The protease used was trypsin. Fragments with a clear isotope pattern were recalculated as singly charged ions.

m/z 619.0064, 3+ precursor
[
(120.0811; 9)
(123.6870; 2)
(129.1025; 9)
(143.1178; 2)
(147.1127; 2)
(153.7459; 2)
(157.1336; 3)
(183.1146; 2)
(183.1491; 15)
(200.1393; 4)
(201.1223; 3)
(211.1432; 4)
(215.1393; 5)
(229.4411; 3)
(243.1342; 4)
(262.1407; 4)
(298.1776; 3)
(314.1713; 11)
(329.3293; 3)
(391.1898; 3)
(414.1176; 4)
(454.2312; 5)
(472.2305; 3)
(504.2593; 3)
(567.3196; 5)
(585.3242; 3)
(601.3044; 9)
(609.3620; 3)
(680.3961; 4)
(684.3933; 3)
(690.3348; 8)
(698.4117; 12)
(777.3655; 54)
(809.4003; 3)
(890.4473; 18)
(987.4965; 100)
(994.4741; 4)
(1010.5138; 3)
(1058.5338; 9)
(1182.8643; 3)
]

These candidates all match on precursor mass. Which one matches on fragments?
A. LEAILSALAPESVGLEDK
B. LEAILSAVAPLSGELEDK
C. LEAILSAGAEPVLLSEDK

Candidate B. Matched b and y ions per candidate: 7 for A, 12 for B and 6 for C.

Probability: 0.99
Fragment ions:
987.4965,y9+
777.3655,y7+
890.4473,y8+
183.1491,PL-CO internal
698.4117,b7+
314.1713,b3+
129.1025,y1-H2O+
1058.5338,y10+
690.3348,y6+
215.1393,a2+
680.3961,b7-H2O+
262.1407,y2+
243.1342,b2+
211.1432,PL internal
298.1776,PLS internal
201.1223,LS internal
504.2593,y4+
391.1898,y3+
609.3620,b6-H2O+
147.1127,y1+
183.1146,LS-H2O internal